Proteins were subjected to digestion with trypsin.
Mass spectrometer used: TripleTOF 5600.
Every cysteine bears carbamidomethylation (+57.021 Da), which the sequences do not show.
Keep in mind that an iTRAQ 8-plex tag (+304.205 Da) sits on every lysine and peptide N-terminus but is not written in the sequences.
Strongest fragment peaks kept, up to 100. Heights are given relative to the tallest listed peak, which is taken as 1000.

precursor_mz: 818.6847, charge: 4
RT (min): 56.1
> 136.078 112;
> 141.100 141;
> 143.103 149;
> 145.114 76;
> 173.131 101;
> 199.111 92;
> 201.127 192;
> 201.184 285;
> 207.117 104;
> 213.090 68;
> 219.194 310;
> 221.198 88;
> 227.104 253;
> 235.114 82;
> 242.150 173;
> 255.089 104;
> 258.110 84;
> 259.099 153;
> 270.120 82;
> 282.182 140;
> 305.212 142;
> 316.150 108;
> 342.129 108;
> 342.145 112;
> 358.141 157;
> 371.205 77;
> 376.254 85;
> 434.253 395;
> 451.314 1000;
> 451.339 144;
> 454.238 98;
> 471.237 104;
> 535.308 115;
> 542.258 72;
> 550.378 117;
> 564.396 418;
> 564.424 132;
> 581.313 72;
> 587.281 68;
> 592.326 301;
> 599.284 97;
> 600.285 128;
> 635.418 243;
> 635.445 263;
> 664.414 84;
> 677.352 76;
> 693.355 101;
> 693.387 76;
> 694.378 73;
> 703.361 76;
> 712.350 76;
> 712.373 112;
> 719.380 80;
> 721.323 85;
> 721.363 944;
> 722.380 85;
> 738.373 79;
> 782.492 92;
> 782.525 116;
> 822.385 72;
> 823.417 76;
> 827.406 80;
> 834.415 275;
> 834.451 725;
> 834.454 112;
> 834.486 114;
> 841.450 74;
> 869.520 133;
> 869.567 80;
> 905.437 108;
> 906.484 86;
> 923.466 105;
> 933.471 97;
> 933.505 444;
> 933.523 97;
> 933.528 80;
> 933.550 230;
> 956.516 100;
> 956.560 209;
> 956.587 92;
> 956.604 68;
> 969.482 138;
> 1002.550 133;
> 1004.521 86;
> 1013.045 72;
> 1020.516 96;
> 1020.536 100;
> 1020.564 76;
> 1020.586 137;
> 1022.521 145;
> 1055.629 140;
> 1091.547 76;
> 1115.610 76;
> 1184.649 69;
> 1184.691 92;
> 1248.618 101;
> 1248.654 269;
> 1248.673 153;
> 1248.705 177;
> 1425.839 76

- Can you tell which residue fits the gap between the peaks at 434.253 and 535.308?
  The difference is 101.055, which corresponds to threonine (T), residue mass 101.048.

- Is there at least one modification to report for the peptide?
  No reportable modification.

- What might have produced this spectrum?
    ETGELVSLDPEMLQLQEVSSFALK	99%

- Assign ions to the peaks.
  cleaved tag 305.212; internal SLD 316.150; internal DPE 342.129; internal PEM 358.141; b1 434.253; y1 451.314; b2 535.308; y2 564.396; b3 592.326; internal PEMLQ 599.284; y3 635.445; b4-H2O 703.361; internal PEMLQL 712.373; b4 721.363; y4 782.492; b5 834.451; b6 933.523; y6 956.560; b7-H2O 1002.550; b7 1020.564; y7 1055.629; b8-H2O 1115.610; y8 1184.691; b9 1248.654; y10 1425.839